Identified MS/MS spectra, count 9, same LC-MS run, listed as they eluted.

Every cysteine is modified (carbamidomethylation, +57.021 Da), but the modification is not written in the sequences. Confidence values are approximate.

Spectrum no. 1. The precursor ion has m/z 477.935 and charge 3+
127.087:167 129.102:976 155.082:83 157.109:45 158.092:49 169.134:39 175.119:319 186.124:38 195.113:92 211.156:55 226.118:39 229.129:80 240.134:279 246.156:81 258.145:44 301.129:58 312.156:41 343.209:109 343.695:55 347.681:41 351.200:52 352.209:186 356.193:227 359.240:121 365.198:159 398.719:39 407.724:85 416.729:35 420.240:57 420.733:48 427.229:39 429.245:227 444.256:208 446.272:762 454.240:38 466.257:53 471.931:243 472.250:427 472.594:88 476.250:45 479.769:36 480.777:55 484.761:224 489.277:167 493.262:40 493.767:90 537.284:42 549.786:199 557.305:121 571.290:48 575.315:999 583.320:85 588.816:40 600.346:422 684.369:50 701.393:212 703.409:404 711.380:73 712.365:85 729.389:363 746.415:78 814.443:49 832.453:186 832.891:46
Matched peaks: y1-H2O = 157.109, y1-NH3 = 158.092, y1 = 175.119, y2-NH3 = 229.129, int(EK-H2O) = 240.134, y2 = 246.156, int(EK) = 258.145, b3 = 343.209, y6-NH3²⁺ = 343.695, y6²⁺ = 352.209, b6-H2O²⁺ = 356.193, y3 = 359.240, b6²⁺ = 365.198, y7-H2O²⁺ = 407.724, y7²⁺ = 416.729, b7-H2O²⁺ = 420.240, b7-NH3²⁺ = 420.733, b7²⁺ = 429.245, a4 = 444.256, y4 = 446.272, b4-H2O = 454.240, precursor-H2O³⁺ = 471.931, b4 = 472.250, y8²⁺ = 480.777, b8-H2O²⁺ = 484.761, b8²⁺ = 493.767, b9²⁺ = 537.284, y5-H2O = 557.305, y5 = 575.315, b5-NH3 = 583.320, y10²⁺ = 588.816, b5 = 600.346, a6 = 701.393, y6 = 703.409, b6-H2O = 711.380, b6-NH3 = 712.365, b6 = 729.389, y7-H2O = 814.443, y7 = 832.453
Sequences that fit:
  RVSEKEKESIAR (prob. 0.99)
Monoisotopic mass: 1430.7841 Da
Species: Homo sapiens

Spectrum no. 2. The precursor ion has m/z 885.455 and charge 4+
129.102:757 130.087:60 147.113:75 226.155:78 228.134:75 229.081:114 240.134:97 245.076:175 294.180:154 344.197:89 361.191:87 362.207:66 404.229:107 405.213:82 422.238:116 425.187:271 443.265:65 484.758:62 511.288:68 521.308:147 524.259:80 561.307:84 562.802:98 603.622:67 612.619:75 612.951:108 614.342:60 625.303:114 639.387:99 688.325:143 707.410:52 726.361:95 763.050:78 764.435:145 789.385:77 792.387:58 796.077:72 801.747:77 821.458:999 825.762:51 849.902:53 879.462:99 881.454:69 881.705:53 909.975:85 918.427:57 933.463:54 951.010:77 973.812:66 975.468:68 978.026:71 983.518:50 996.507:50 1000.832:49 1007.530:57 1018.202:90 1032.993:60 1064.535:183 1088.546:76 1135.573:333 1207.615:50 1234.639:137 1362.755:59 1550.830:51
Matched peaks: y1-H2O = 129.102, y1-NH3 = 130.087, y1 = 147.113, int(VAG) = 228.134, y2 = 294.180, y3-H2O = 404.229, y3-NH3 = 405.213, y3 = 422.238, y4 = 521.308, y10-NH3²⁺ = 524.259, b16³⁺ = 612.619, b16³⁺ 13C = 612.951, b18³⁺ = 688.325, y6 = 707.410, y7 = 764.435, b21³⁺ = 801.747, b15²⁺ = 849.902, y8 = 879.462, b16²⁺ = 918.427, y9 = 1007.530, y10 = 1064.535, b19²⁺ = 1088.546, y11 = 1135.573, y12 = 1234.639, y13 = 1362.755
Sequences that fit:
  ANEKPTEEVKTENNNHINLKVAGQDGSVVQFK picked at isotope +1 (prob. 0.90)
Monoisotopic mass: 3536.7859 Da
Species: Homo sapiens

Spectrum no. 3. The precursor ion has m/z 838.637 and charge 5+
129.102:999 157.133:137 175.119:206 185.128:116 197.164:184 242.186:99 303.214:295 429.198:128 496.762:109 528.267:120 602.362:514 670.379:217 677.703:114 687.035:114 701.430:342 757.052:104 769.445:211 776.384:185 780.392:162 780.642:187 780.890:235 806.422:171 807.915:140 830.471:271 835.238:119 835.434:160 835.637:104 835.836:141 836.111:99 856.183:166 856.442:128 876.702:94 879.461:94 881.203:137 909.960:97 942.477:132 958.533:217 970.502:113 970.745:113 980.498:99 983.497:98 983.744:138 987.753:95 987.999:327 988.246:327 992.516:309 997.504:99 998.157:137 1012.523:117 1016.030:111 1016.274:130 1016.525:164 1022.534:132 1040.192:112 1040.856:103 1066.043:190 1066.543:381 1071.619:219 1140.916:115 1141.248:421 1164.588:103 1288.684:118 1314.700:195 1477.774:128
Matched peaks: y1 = 175.119, b2 = 242.186, y2 = 303.214, int(ALED) = 429.198, y5 = 602.362, b6 = 670.379, b18³⁺ = 687.035, y6 = 701.430, b7 = 769.445, y13²⁺ = 807.915, y7 = 830.471, precursor-NH3⁵⁺ = 835.238, b23³⁺ = 835.434, y8 = 958.533, y17-NH3²⁺ = 970.502, y18²⁺ = 1022.534, b28³⁺ = 1040.192, y19²⁺ = 1066.043, y19²⁺ 13C = 1066.543, y9 = 1071.619, y30³⁺ = 1140.916, y30³⁺ 13C = 1141.248, y11 = 1314.700, y12 = 1477.774
Sequences that fit:
  KIALEDVPEKQKNLEEGHSSTVAAHYNELQEVGLEKR (prob. 0.90)
Monoisotopic mass: 4188.1451 Da
Species: Homo sapiens

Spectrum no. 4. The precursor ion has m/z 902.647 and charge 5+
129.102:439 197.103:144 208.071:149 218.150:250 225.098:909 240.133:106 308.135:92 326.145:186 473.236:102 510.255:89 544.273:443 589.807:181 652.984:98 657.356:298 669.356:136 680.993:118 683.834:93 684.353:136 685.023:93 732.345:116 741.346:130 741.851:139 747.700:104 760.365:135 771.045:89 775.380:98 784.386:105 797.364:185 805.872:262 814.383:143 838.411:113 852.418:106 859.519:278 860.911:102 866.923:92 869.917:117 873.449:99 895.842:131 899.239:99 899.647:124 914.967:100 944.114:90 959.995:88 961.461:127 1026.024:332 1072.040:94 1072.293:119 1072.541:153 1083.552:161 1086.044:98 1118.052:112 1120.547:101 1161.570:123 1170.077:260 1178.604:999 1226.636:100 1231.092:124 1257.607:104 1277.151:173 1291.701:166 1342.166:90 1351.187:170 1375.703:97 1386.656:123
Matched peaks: y1-H2O = 129.102, a2 = 197.103, y2 = 218.150, b2 = 225.098, b3-H2O = 308.135, b3 = 326.145, int(TKEN) = 473.236, y4 = 510.255, y10²⁺ = 589.807, b17³⁺ = 652.984, int(PTKENV) = 669.356, b12²⁺ = 683.834, y17³⁺ = 684.353, b13-H2O²⁺ = 732.345, b13²⁺ = 741.346, b13²⁺ 13C = 741.851, int(PYENQK) = 760.365, b14-NH3²⁺ = 797.364, b14²⁺ = 805.872, y7 = 852.418, b15-H2O²⁺ = 860.911, b15²⁺ = 869.917, precursor-NH3⁵⁺ = 899.239, y17²⁺ = 1026.024, b19²⁺ = 1086.044, y19-NH3²⁺ = 1118.052, b20-H2O²⁺ = 1120.547, y10-NH3 = 1161.570, y20²⁺ = 1170.077, y10 = 1178.604, y21²⁺ = 1226.636, y22²⁺ = 1277.151, y11 = 1291.701, y23-NH3²⁺ = 1342.166
Sequences that fit:
  SHTITRPLESDEDEKAFTISSNPYENQKIPTKENVYEAK (prob. 0.90)
Monoisotopic mass: 4508.1983 Da
Species: Homo sapiens

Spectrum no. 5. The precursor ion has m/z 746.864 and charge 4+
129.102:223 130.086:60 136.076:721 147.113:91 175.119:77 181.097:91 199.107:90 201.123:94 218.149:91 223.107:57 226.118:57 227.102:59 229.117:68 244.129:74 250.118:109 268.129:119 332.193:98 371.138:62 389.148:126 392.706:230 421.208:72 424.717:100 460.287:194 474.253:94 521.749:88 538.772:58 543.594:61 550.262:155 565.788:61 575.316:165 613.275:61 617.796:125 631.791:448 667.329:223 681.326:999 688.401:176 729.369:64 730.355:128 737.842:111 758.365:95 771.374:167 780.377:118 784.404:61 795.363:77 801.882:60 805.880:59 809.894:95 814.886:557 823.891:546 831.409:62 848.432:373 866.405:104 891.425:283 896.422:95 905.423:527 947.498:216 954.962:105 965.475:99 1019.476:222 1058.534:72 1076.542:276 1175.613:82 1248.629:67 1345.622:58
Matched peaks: y1-H2O = 129.102, y1-NH3 = 130.086, immonium Y = 136.076, y1 = 147.113, int(PT-H2O) = 181.097, int(PT) = 199.107, y2-NH3 = 201.123, y2 = 218.149, int(VE) = 229.117, int(DK) = 244.129, y3 = 332.193, int(EVC-H2O) = 371.138, int(EVC) = 389.148, b6²⁺ = 392.706, y7²⁺ = 424.717, y4 = 460.287, y8²⁺ = 474.253, b8²⁺ = 521.749, y9²⁺ = 538.772, b9²⁺ = 550.262, y5 = 575.316, b10²⁺ = 631.791, b11²⁺ = 681.326, y6 = 688.401, b13-H2O²⁺ = 771.374, b13²⁺ = 780.377, b6 = 784.404, b14-H2O²⁺ = 814.886, b14²⁺ = 823.891, y7-NH3 = 831.409, y7 = 848.432, b7-NH3 = 896.422, b15²⁺ = 905.423, y8 = 947.498, b16²⁺ = 954.962, b17²⁺ = 1019.476, y9-H2O = 1058.534, y9 = 1076.542, y10 = 1175.613
Sequences that fit:
  IRRNEDEEGYVPTSYVEVCLDKNAK (prob. 0.99)
Monoisotopic mass: 2983.4345 Da
Species: Homo sapiens

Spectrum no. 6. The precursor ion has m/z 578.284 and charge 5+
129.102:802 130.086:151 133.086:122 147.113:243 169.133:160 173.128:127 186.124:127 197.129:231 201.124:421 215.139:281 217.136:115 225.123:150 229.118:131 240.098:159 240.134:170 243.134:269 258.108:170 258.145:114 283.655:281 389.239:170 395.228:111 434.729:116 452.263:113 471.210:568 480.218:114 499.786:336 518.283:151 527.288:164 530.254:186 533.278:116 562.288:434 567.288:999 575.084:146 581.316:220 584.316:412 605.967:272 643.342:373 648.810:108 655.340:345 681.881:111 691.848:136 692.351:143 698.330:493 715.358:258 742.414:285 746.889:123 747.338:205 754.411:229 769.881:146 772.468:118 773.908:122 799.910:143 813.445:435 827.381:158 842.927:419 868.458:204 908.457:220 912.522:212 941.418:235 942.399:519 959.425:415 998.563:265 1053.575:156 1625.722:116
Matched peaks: y1-H2O = 129.102, y1-NH3 = 130.086, y1 = 147.113, int(GK) = 186.124, int(DL-CO) = 201.124, int(EL-CO) = 215.139, b2-NH3 = 225.123, int(DL) = 229.118, int(EL) = 243.134, y2-H2O = 258.145, b5-H2O²⁺ = 283.655, y3 = 389.239, y7²⁺ = 434.729, b4-NH3 = 452.263, b8-H2O²⁺ = 471.210, b8²⁺ = 480.218, y4 = 518.283, y9²⁺ = 527.288, y14³⁺ = 533.278, y15³⁺ = 562.288, b5-NH3 = 567.288, b5 = 584.316, y16³⁺ = 605.967, y5 = 655.340, y12²⁺ = 691.848, y12²⁺ 13C = 692.351, b6-NH3 = 698.330, b6 = 715.358, y13-H2O²⁺ = 746.889, y6 = 754.411, b7-NH3 = 827.381, y15²⁺ = 842.927, y7 = 868.458, y16²⁺ = 908.457, b8-H2O = 941.418, b8-NH3 = 942.399, b8 = 959.425, y9 = 1053.575
Sequences that fit:
  QLRADMEDLMSSKDDVGKNVHELEK (prob. 0.99)
Monoisotopic mass: 2886.3852 Da
Species: Homo sapiens

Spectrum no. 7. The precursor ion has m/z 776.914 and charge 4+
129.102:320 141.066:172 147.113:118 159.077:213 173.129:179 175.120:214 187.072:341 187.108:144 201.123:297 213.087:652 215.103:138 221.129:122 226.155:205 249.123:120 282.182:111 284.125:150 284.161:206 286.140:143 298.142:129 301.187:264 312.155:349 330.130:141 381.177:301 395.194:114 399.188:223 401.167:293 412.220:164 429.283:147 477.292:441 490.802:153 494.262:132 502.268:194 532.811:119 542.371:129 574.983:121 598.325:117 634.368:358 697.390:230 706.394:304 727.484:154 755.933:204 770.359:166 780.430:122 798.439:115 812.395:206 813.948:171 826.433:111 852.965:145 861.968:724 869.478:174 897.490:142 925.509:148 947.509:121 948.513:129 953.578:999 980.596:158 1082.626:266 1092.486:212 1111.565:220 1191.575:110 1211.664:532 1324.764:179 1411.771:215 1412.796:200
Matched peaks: y1-H2O = 129.102, y1 = 147.113, a2 = 159.077, int(IS-CO) = 173.129, b2 = 187.072, int(VS) = 187.108, int(IS) = 201.123, int(PD) = 213.087, int(DV) = 215.103, y2-H2O = 226.155, int(APD) = 284.125, y3-NH3 = 284.161, b3 = 286.140, y3 = 301.187, int(PDV) = 312.155, int(DVD) = 330.130, int(PDVS) = 399.188, b4 = 401.167, int(PEGK) = 412.220, y4 = 429.283, y9²⁺ = 477.292, y10-H2O²⁺ = 532.811, y5 = 542.371, y16³⁺ = 574.983, y13-H2O²⁺ = 697.390, y13²⁺ = 706.394, y7 = 727.484, y14²⁺ = 755.933, y16-H2O²⁺ = 852.965, y16²⁺ = 861.968, y17²⁺ = 897.490, y9 = 953.578, y10 = 1082.626, b11 = 1111.565, y11 = 1211.664, y13 = 1411.771
Sequences that fit:
  ADVDISGPKIDVTAPDVSIEEPEGKLKGPK (prob. 0.99)
Monoisotopic mass: 3103.6289 Da
Species: Homo sapiens

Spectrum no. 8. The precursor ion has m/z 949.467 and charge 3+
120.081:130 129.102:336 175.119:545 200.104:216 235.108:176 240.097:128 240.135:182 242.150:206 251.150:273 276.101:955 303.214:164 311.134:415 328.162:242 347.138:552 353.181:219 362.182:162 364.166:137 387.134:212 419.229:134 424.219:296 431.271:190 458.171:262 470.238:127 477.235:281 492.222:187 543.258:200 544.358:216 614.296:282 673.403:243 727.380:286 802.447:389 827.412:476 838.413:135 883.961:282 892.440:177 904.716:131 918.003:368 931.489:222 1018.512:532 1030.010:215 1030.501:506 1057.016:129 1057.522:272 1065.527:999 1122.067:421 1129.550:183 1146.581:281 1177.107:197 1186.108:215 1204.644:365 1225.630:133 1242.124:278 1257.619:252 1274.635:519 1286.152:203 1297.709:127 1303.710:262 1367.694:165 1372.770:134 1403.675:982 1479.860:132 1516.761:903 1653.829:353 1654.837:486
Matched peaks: y1 = 175.119, int(AQ) = 200.104, int(AY) = 235.108, int(QI) = 242.150, int(IH) = 251.150, b3 = 276.101, y2 = 303.214, int(AQQ) = 328.162, b4 = 347.138, y3 = 431.271, b5-NH3 = 458.171, int(IAYE) = 477.235, int(YEIH) = 543.258, y4 = 544.358, y5 = 673.403, y6 = 802.447, y13²⁺ = 827.412, y14²⁺ = 883.961, y7 = 931.489, y8 = 1018.512, y16²⁺ = 1030.010, y17-NH3²⁺ = 1057.016, y17-NH3²⁺ 13C = 1057.522, y17²⁺ = 1065.527, y18²⁺ = 1122.067, y9-NH3 = 1129.550, y9 = 1146.581, y19-H2O²⁺ = 1177.107, y19²⁺ = 1186.108, y10-NH3 = 1257.619, y10 = 1274.635, y11 = 1403.675, y12 = 1516.761, y13 = 1653.829, y13 13C = 1654.837
Sequences that fit:
  SGMAQQIAYEIHLEQQSEEELQKR picked at isotope +1 (prob. 0.90)
Monoisotopic mass: 2844.3712 Da
Species: Homo sapiens

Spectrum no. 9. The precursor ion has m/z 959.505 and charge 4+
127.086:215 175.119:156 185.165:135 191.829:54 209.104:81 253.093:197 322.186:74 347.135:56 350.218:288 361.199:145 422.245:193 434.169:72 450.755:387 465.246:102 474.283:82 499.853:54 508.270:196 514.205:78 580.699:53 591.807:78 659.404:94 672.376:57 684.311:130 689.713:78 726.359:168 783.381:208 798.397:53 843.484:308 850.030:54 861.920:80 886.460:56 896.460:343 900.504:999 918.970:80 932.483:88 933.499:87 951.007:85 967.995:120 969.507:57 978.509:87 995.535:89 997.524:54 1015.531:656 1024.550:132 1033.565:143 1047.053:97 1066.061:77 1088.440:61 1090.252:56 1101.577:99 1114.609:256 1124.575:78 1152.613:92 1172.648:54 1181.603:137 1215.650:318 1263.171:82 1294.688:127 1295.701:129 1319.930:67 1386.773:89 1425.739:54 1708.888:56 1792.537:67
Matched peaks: y1 = 175.119, a2 = 185.165, int(HA) = 209.104, int(HD) = 253.093, int(HAI) = 322.186, b3 = 350.218, y2 = 361.199, y7²⁺ = 422.245, int(DNFG) = 434.169, y8²⁺ = 450.755, b4 = 465.246, y3 = 474.283, y9²⁺ = 508.270, int(HDNF) = 514.205, y5 = 659.404, b6 = 726.359, b7 = 783.381, y7 = 843.484, b8 = 896.460, y8 = 900.504, b17²⁺ = 932.483, y17²⁺ = 951.007, b18²⁺ = 967.995, b9-NH3 = 978.509, b9 = 995.535, y9-H2O = 997.524, y9 = 1015.531, b19²⁺ = 1024.550, b20-H2O²⁺ = 1066.061, b21-H2O²⁺ = 1101.577, y10 = 1114.609, b10 = 1124.575, b11 = 1181.603, y11 = 1215.650, b12 = 1294.688, b12 13C = 1295.701, y12 = 1386.773, b13 = 1425.739, b16-H2O = 1708.888
Sequences that fit:
  VIHDNFGIVEGLMTTVHAITATQK[+43.0058]TVDGPSGKLWR (prob. 0.99)
Monoisotopic mass: 3833.9887 Da
Species: Homo sapiens

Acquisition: This one is from Homo sapiens. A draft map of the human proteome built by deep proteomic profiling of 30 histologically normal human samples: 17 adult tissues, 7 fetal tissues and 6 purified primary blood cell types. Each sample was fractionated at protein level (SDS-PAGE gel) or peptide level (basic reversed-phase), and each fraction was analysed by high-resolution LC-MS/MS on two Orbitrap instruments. The proteins underwent trypsin digestion. Fragmentation mode: HCD.